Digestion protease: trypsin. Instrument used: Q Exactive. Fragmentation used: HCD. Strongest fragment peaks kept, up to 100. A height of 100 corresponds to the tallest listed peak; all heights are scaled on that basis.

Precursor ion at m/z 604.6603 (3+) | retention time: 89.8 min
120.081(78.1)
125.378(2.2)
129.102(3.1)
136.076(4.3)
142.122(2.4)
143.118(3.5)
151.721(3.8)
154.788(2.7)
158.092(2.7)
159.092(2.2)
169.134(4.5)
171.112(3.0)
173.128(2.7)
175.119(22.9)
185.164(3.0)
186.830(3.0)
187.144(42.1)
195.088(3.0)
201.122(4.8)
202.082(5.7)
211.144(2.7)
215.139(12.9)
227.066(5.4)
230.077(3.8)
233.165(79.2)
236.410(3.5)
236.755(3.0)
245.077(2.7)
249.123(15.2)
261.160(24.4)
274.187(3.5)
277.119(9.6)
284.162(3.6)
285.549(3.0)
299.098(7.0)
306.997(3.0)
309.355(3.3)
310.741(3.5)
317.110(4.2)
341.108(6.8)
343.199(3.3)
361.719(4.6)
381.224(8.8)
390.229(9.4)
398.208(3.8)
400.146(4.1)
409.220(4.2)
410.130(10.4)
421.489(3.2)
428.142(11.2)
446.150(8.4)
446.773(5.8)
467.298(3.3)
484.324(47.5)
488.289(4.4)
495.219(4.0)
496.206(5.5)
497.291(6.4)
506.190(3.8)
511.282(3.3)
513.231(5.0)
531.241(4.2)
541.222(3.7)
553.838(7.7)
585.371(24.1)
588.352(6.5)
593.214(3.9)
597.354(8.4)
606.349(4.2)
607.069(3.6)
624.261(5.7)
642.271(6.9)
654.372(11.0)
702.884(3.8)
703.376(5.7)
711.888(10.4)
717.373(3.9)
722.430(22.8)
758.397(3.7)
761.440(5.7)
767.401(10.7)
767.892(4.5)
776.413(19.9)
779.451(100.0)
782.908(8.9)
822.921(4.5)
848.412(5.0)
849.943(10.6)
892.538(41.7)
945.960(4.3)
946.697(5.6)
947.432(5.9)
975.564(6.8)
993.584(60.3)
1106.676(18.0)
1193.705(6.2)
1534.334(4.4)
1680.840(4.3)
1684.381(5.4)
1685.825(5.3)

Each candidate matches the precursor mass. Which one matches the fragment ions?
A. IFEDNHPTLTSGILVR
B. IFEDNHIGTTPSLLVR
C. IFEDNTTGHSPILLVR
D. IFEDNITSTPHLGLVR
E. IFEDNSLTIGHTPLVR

The answer is E. Matched b and y fragment ions: 9 for A, 9 for B, 9 for C, 11 for D and 21 for E.

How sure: 0.99
Peak assignments: 120.08: imm F; 143.12: int(IG-28); 158.09: y_1-17; 171.11: int(IG); 173.13: int(SL-28); 175.12: y_1; 187.14: int(LT-28); 195.09: int(GH); 201.12: int(SL); 202.08: int(NS); 211.14: int(PL); 215.14: int(LT); 227.07: int(ED-18); 230.08: int(DN); 233.17: a_2; 245.08: int(ED); 249.12: int(FE-28); 261.16: b_2; 274.19: y_2; 277.12: int(FE); 299.10: int(DNS-18); 317.11: int(DNS); 361.72: y_6^2; 381.22: y_7-18^2; 390.23: y_7^2; 409.22: int(TIGH); 446.15: int(EDNS); 446.77: y_8^2; 467.30: y_4-17; 484.32: y_4; 488.29: y_9-18^2; 497.29: y_9^2; 506.19: int(FEDN); 553.84: y_10^2; 585.37: y_5; 588.35: y_11-18^2; 597.35: y_11^2; 654.37: y_12^2; 702.88: y_13-18^2; 703.38: y_13-17^2; 711.89: y_13^2; 722.43: y_6; 761.44: y_7-18; 767.40: y_14-18^2; 767.89: y_14-17^2; 776.41: y_14^2; 779.45: y_7; 849.94: y_15^2; 892.54: y_8; 975.56: y_9-18; 993.58: y_9; 1106.68: y_10; 1193.71: y_11